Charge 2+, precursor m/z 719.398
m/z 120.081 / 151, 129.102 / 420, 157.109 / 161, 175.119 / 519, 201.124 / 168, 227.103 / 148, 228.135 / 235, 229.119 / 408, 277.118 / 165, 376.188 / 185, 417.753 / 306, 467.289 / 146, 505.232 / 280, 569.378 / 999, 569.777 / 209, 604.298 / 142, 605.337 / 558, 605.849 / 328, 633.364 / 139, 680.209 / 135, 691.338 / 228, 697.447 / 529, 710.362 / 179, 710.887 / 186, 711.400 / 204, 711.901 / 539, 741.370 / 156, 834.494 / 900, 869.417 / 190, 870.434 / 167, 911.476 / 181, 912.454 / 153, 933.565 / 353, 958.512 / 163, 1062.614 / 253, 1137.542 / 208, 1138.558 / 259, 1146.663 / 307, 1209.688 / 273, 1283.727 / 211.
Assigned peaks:
- 120.081: F immonium
- 157.109: y1-H2O
- 175.119: y1
- 201.124: a2
- 229.119: b2
- 277.118: internal Q[Deamidated]F
- 376.188: b3
- 417.753: y7²⁺
- 467.289: y8²⁺
- 505.232: b4
- 569.378: y5
- 604.298: b5
- 605.337: y10²⁺
- 697.447: y6
- 710.887: precursor-NH3²⁺
- 741.370: b6
- 834.494: y7
- 869.417: b7
- 933.565: y8
- 1062.614: y9
- 1209.688: y10
Interpretation: VQ[Deamidated]FEVHQPLIAR [near certain, 98%]
Bond coverage: 7 of 11

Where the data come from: The digest was prepared with trypsin. The instrument was LTQ Orbitrap Elite, and the fragmentation method was HCD.